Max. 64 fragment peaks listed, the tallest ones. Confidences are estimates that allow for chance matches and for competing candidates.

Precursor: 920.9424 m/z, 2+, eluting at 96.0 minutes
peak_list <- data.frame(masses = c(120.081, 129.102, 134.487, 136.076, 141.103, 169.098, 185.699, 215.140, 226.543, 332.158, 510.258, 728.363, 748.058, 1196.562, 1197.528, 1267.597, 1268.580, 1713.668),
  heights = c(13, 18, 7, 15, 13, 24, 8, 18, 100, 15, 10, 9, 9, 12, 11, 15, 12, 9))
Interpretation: EIPAYAGFYTAFEFSK
Probability: 90%
Mass error: -0.9 ppm; Intensity explained: 39%; Bond coverage: 4 of 15; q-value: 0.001; Observed mass: 1839.870 Da
Annotated peaks: {"imm. F": 120.081, "y1-H2O": 129.102, "imm. Y": 136.076, "a2": 215.140, "PAY internal": 332.158, "y4": 510.258, "y6": 728.363, "y10": 1196.562, "y11": 1267.597}

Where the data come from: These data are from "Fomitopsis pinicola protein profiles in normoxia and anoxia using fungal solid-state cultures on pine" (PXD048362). The sample under study is from Fomitopsis pinicola. Digestion was done with trypsin. What were the spectra measured on? Orbitrap Exploris 480.